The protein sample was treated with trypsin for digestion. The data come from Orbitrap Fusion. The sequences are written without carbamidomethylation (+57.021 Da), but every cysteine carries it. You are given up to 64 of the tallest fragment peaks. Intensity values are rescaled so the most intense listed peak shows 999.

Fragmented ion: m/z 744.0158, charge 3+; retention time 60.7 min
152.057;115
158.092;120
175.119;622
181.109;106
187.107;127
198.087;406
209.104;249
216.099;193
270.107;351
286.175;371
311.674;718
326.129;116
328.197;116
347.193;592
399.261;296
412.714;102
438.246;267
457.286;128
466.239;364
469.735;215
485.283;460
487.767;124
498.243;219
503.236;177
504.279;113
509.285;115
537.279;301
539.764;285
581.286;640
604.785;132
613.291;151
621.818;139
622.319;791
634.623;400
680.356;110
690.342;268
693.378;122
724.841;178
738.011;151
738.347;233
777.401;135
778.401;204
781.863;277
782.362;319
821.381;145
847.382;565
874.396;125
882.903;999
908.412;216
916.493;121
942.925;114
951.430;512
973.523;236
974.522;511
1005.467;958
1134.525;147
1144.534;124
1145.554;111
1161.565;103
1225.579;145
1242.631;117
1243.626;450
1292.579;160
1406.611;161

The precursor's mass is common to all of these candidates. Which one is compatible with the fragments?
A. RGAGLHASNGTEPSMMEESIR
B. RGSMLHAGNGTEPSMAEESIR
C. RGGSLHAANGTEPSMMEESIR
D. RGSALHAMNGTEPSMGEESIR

D (RGSALHAMNGTEPSMGEESIR). Matches among the b and y ions: 2 for A, 2 for B, 2 for C and 18 for D.

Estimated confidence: 0.99
Fragment matches:
y1: 175.119
y4: 504.279
y6: 690.342
y7: 821.381
y8: 908.412
y9: 1005.467
y9 2+: 503.236
y12: 1292.579
y13: 1406.611
b5: 485.283
b6 2+: 311.674
b7: 693.378
b7 2+: 347.193
b8 2+: 412.714
b9 2+: 469.735
b10 2+: 498.243
b12: 1225.579
b12 2+: 613.291
y1-NH3: 158.092
b11-H2O 2+: 539.764
a5: 457.286
precursor-H2O 3+: 738.011
precursor-NH3 3+: 738.347
int(GSA-H2O): 198.087
int(GSA): 216.099